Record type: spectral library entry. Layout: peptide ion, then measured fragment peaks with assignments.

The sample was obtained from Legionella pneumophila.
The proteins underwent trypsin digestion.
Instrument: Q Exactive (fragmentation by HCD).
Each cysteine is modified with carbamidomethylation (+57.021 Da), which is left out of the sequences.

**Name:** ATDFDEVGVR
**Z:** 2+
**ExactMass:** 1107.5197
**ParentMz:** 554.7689
100.08 ... 279; 104.05 ... 31; 110.06 ... 88; 110.07 ... 100; 120.08 ... 222 = immonium F;
127.09 ... 169; 129.07 ... 32; 129.10 ... 77 = internal VG-CO; 130.09 ... 57; 133.06 ... 37;
136.08 ... 77; 145.10 ... 519 = a2; 155.08 ... 413 = b2-H2O; 156.08 ... 270; 157.10 ... 46 = internal VG;
173.09 ... 344 = b2; 175.12 ... 173 = y1; 183.15 ... 352; 185.17 ... 55; 189.09 ... 44 = internal TD-CO;
199.07 ... 42 = internal TD-H2O; 211.14 ... 98; 212.38 ... 77; 217.08 ... 124 = internal TD; 235.11 ... 184 = internal DF-CO;
240.17 ... 53; 245.08 ... 31 = internal DE; 254.15 ... 45; 263.10 ... 68 = internal DF; 268.17 ... 46;
269.16 ... 94; 270.11 ... 340 = b3-H2O; 288.12 ... 196 = b3; 302.37 ... 55; 314.18 ... 37 = y3-NH3;
325.19 ... 35; 331.21 ... 319 = y3; 339.24 ... 52; 378.13 ... 57 = internal DFD; 398.20 ... 56;
407.19 ... 45; 430.28 ... 312 = y4; 473.20 ... 49; 476.25 ... 158; 504.76 ... 51;
507.17 ... 34 = internal DFDE; 509.24 ... 35; 526.26 ... 33; 541.31 ... 47 = y5-H2O; 559.32 ... 410 = y5;
586.28 ... 40; 627.31 ... 101; 674.35 ... 681 = y6; 723.34 ... 45; 724.32 ... 36;
741.35 ... 360; 777.40 ... 40; 821.42 ... 628 = y7; 854.44 ... 93; 918.43 ... 31 = y8-H2O;
936.44 ... 999 = y8; 1008.51 ... 50; 1037.49 ... 50 = y9; 1047.48 ... 49
Estimated confidence: almost certain, 99%

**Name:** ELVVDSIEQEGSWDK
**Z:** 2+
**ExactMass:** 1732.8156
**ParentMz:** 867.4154
101.07 ... 40 = immonium Q; 102.06 ... 40 = a1; 120.08 ... 129; 129.10 ... 62 = y1-H2O; 130.09 ... 38 = y1-NH3;
136.08 ... 70; 147.11 ... 100 = y1; 159.09 ... 47 = immonium W; 166.05 ... 103; 166.09 ... 44;
169.09 ... 42; 171.15 ... 129 = internal VV-CO; 173.13 ... 61 = internal SI-CO; 185.16 ... 39 = internal LV-CO; 188.07 ... 48;
197.13 ... 81; 199.14 ... 70 = internal VV; 199.18 ... 54; 200.14 ... 44; 201.12 ... 82 = internal SI;
205.10 ... 61; 212.70 ... 63; 213.09 ... 39; 213.16 ... 41 = internal LV; 215.10 ... 36 = internal VD;
215.14 ... 550 = a2; 216.10 ... 52; 225.12 ... 116 = b2-H2O; 227.18 ... 38; 228.13 ... 87;
233.16 ... 39; 243.13 ... 999 = b2; 261.16 ... 50; 262.14 ... 92 = y2; 277.09 ... 77;
279.17 ... 38; 284.12 ... 68 = internal VDS-H2O; 296.20 ... 141; 302.13 ... 46 = internal VDS; 314.17 ... 88 = internal VVD;
324.19 ... 246 = b3-H2O; 342.20 ... 463 = b3; 358.16 ... 48; 383.19 ... 40; 395.27 ... 54;
423.26 ... 73 = b4-H2O; 441.27 ... 49 = b4; 448.22 ... 92 = y3; 535.25 ... 80 = y4; 592.27 ... 244 = y5;
625.32 ... 66 = b6-H2O; 721.32 ... 148 = y6; 832.35 ... 83 = y7-NH3; 849.37 ... 125 = y7; 864.41 ... 44;
874.50 ... 131; 960.41 ... 78 = y8-H2O; 978.42 ... 392 = y8; 1091.50 ... 139 = y9; 1178.53 ... 258 = y10;
1275.55 ... 48 = y11-H2O; 1293.56 ... 528 = y11; 1392.63 ... 390 = y12; 1491.70 ... 85 = y13
Estimated confidence: almost certain, 99%

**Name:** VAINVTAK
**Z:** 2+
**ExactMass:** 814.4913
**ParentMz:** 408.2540
102.06 ... 23; 110.07 ... 45; 120.08 ... 26; 129.10 ... 189 = y1-H2O; 130.09 ... 75 = y1-NH3;
136.08 ... 22; 143.12 ... 911 = a2; 147.11 ... 175 = y1; 157.13 ... 119 = internal AI-CO; 171.11 ... 648 = b2;
175.12 ... 30; 183.11 ... 27; 185.09 ... 24; 185.13 ... 46 = internal AI; 186.12 ... 56 = internal NV-CO;
197.13 ... 30; 199.18 ... 104; 200.14 ... 43 = y2-H2O; 201.12 ... 35 = y2-NH3; 211.11 ... 28;
212.63 ... 122; 214.12 ... 86 = internal NV; 218.15 ... 186 = y2; 225.10 ... 49; 228.13 ... 175 = internal IN;
239.18 ... 24; 297.16 ... 57 = internal NVT-H2O; 299.17 ... 122 = internal AIN; 302.36 ... 43; 302.37 ... 37;
315.17 ... 50 = internal NVT; 319.20 ... 382 = y3; 327.20 ... 67 = internal INV; 338.18 ... 34; 339.20 ... 26;
366.17 ... 110; 368.19 ... 84; 370.25 ... 34 = a4; 382.21 ... 37; 386.20 ... 38 = internal NVTA;
386.24 ... 49; 398.24 ... 69 = b4; 400.22 ... 25; 400.26 ... 36 = y4-H2O; 410.24 ... 34;
418.27 ... 240 = y4; 428.25 ... 64 = internal INVT; 481.28 ... 52; 482.26 ... 26; 497.27 ... 35;
499.29 ... 84; 515.28 ... 75 = y5-NH3; 532.31 ... 626 = y5; 543.28 ... 29; 547.31 ... 23;
552.32 ... 38; 590.26 ... 39; 610.36 ... 24; 627.38 ... 49 = y6-H2O; 645.39 ... 999 = y6;
698.42 ... 24 = y7-H2O; 701.39 ... 35; 703.34 ... 36; 716.43 ... 911 = y7
Estimated confidence: almost certain, 99%